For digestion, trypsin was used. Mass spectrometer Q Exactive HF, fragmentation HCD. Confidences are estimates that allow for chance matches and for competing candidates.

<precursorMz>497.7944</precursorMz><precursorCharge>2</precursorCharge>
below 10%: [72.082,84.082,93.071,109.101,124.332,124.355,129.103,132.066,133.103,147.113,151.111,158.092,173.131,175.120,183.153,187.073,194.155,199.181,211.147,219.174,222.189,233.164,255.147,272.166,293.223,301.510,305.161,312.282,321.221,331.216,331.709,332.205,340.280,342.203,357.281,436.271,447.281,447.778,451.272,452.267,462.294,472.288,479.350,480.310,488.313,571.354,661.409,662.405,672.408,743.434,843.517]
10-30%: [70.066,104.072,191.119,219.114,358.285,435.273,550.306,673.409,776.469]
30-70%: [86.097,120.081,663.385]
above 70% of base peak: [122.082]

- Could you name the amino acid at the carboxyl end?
  R = arginine.

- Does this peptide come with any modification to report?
  No, there is none to report.

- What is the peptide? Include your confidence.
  {"AFILDLFR": "very strong"}

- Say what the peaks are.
  86.097 L/I immonium, 120.081 F immonium, 158.092 y1-NH3, 175.120 y1, 191.119 a2, 219.114 b2, 305.161 y2-NH3, 342.203 internal ILD, 435.273 y3, 550.306 y4, 663.385 y5, 776.469 y6

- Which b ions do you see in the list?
  b2.

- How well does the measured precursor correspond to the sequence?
  The error is +9.5 ppm relative to the theoretical m/z of 497.7897.

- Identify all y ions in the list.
  y1, y3, y4, y5 and y6.